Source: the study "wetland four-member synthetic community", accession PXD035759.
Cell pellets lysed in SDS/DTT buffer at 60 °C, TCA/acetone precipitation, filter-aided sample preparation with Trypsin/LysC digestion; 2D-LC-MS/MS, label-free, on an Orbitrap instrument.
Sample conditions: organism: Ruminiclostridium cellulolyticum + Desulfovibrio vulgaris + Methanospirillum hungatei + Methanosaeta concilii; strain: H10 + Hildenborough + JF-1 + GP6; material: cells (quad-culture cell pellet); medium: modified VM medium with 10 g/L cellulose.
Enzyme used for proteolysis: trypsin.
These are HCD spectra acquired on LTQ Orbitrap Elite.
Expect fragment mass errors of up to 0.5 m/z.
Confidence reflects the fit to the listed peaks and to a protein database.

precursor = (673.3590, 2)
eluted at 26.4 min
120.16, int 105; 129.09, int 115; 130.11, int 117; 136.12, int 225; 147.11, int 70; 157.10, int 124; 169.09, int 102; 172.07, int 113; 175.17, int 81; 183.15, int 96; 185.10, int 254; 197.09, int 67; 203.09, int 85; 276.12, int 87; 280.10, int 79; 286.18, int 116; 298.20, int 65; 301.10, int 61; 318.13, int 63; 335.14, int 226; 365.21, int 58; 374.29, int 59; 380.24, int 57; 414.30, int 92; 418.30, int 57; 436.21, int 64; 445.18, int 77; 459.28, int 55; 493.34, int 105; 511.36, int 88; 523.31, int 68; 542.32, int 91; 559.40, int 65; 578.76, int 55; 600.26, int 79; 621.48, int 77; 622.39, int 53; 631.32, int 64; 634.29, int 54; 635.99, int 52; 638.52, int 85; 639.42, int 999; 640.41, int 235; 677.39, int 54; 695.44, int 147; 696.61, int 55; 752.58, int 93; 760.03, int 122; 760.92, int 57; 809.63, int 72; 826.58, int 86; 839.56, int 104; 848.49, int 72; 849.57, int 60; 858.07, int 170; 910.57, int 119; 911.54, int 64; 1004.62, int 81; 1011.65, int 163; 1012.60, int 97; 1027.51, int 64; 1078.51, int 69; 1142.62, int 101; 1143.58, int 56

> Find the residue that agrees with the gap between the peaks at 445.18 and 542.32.
The spacing of 97.14 matches proline (P), whose residue mass is 97.05.

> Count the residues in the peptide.
The peptide is 13 residues long.

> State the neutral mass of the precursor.
1344.703 Da. Working: subtract the proton mass 1.00728 from the m/z, then multiply by 2.

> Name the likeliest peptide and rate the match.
{"NGYTASIPPANIK": "99%"}

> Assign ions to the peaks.
y1 +K: 147.11
y3 +NI: 374.29
y4 +A: 445.18
y5 +P: 542.32
y6 +P: 639.42
y7 +I: 752.58
y8 +S: 839.56
y9 +A: 910.57
y10 +T: 1011.65
b2 +NG: 172.07
b3 +Y: 335.14
b4 +T: 436.21
y1-H2O: 129.09
y1-NH3: 130.11
y6-H2O: 621.48
b3-NH3: 318.13
b4-H2O: 418.30
imm(Y): 136.12
y6 iso1: 640.41
y9 iso1: 911.54
y10 iso1: 1012.60